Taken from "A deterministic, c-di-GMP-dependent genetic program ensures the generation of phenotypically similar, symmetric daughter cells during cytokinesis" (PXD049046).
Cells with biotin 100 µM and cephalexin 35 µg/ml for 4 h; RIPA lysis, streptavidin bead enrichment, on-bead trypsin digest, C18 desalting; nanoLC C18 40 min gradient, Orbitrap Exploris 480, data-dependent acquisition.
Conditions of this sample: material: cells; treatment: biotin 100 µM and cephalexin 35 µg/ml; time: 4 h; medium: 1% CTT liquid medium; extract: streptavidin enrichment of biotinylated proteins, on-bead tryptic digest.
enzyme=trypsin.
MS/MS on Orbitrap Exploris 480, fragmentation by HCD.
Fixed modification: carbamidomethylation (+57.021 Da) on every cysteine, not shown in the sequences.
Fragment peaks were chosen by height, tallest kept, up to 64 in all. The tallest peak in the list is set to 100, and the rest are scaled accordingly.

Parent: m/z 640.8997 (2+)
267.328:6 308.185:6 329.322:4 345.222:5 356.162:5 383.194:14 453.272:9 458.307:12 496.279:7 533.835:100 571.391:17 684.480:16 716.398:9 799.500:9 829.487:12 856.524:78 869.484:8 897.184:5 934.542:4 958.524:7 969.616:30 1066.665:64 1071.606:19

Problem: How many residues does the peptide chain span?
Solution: It has 12 residues.

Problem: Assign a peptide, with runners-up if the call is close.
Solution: TIPLGDLLLLGR, probability 99%

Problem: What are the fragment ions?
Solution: 345.222 (y3), 383.194 (PLGD internal), 458.307 (y4), 496.279 (PLGDL internal), 533.835 (y10²⁺), 571.391 (y5), 684.480 (y6), 799.500 (y7), 856.524 (y8), 969.616 (y9), 1066.665 (y10)

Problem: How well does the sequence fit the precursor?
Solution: Compared with the calculated m/z (640.9005), the error amounts to -1.2 ppm.

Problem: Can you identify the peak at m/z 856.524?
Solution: What appears at m/z 856.524 is y8, namely the last 8 residues (GDLLLLGR), charge 1+.

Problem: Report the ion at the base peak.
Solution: That peak, m/z 533.835, is y10²⁺: the last 10 residues (PLGDLLLLGR), charge 2+.

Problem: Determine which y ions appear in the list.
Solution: y3, y4, y5, y6, y7, y8, y9 and y10.